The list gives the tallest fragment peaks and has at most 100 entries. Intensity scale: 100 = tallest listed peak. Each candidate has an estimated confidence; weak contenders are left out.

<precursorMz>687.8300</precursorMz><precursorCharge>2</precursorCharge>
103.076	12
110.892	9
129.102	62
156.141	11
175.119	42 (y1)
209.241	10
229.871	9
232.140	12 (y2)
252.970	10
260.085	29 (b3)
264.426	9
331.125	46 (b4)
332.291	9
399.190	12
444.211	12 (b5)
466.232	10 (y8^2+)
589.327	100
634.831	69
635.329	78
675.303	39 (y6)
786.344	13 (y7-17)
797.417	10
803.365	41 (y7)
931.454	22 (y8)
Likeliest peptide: SGDALKQGQEEGR
Conf.: 0.90
PTMs: none
Molecular formula: C54H91N19O23
Calculated mass: 1373.6535 Da
Mass error: -5.9 ppm
Matched intensity: 39%
Backbone bonds with an ion: 7 of 12
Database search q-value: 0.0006
Protein's organism: Homo sapiens
Neutral mass: 1373.645 Da
Order not fixed by the main ion series: S1-D3, G8-E11

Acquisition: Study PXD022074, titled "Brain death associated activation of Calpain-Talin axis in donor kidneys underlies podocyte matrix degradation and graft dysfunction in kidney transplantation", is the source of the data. The specimen is from Homo sapiens. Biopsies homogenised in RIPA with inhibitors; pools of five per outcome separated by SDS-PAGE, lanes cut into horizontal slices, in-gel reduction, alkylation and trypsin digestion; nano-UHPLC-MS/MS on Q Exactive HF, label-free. Recorded for this sample: run type: fraction series; material: kidney cortex biopsy, pooled; fraction: gel slice 06. The digestion used trypsin. The instrument in this experiment was Q Exactive HF.